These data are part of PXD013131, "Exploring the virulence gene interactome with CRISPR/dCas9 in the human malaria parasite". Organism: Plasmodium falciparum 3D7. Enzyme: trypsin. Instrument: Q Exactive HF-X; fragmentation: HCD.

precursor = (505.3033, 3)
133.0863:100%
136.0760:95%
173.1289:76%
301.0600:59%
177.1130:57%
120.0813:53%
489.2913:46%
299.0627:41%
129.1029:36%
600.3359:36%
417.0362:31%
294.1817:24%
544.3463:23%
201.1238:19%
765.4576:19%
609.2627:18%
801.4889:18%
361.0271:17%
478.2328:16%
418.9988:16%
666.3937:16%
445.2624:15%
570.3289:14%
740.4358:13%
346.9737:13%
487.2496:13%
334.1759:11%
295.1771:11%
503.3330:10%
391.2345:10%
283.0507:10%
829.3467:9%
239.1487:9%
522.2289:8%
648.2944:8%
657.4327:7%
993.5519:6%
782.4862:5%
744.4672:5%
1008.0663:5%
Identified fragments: 544.3463 = y(5), 657.4327 = y(6) +L, 744.4672 = y(7) +S, 801.4889 = y(8) +G, 487.2496 = b(5), 600.3359 = b(6) +I, 129.1029 = y(1)-H2O, 295.1771 = b(3)-H2O
Sequence: KPSSSIIGSLGNLIK
Conf.: probable, 90%
PTMs: none; Elemental formula: C67H120N18O21; Mass error: +0.3 ppm; Intensity explained: 15%; Protein's organism: Plasmodium falciparum; Measured neutral mass: 1512.888 Da